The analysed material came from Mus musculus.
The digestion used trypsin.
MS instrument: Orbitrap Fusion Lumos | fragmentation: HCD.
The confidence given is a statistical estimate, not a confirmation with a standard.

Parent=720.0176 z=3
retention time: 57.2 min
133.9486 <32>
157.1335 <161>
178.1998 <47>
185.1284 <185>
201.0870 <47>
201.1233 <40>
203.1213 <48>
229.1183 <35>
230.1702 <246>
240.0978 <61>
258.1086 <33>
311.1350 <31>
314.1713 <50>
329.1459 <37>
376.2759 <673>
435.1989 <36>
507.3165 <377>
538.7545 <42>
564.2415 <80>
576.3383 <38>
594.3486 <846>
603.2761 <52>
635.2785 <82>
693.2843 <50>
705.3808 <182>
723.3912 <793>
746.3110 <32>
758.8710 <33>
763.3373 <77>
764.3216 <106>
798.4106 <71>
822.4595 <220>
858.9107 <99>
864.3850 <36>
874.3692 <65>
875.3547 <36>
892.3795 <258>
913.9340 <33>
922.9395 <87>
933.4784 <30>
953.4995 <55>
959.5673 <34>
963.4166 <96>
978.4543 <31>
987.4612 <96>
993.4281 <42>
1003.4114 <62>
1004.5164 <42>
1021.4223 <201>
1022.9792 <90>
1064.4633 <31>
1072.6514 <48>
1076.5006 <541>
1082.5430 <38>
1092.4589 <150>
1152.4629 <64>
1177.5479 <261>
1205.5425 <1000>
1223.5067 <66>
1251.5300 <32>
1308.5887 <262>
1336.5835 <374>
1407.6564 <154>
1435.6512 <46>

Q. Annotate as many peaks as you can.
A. y1 +K(+229.16) (376.2759), y2 +M (507.3165), y3 +S (594.3486), y4 +E (723.3912), y5 +V (822.4595), y6 +M (953.4995), y7 +E (1082.5430), y10++ +RYD (758.8710), y12++ +AE (858.9107), y13++ +Q (922.9395), y14++ +E (987.4612), y15++ +A (1022.9792), b2 +LA (185.1284), b3 +E (314.1713), b7 (798.4106), b9 +YD (1076.5006), b9++ (538.7545), b10 +E (1205.5425), b10++ (603.2761), b11 +M (1336.5835), b12 +V (1435.6512), y3-H2O (576.3383), y4-H2O (705.3808), y13-H2O++ (913.9340), y14-H2O++ (978.4543), a2 (157.1335), a10 (1177.5479), a11 (1308.5887), a12 (1407.6564), int(AE) (201.0870), int(VE-CO) (201.1233), int(VE) (229.1183), int(EQ-H2O) (240.0978), int(EQ) (258.1086), int(AEQ-H2O) (311.1350), int(AEQ) (329.1459), int(RYD) (435.1989), int(ERYD) (564.2415), intact tag (230.1702)

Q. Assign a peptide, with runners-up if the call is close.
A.
  LAEQAERYDEMVESMK(+229.16) (almost certain, 99%)

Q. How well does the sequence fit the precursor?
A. +1.1 ppm, based on a calculated m/z of 720.0168.

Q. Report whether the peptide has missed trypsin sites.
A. No cut occurred after R7, so the count is 1.

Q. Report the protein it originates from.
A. 14-3-3 protein epsilon (Ywhae, P62259), residues 13 to 28.

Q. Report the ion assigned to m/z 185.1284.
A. m/z 185.1284 is labelled b2, which refers to the first 2 residues (LA), charge 1+.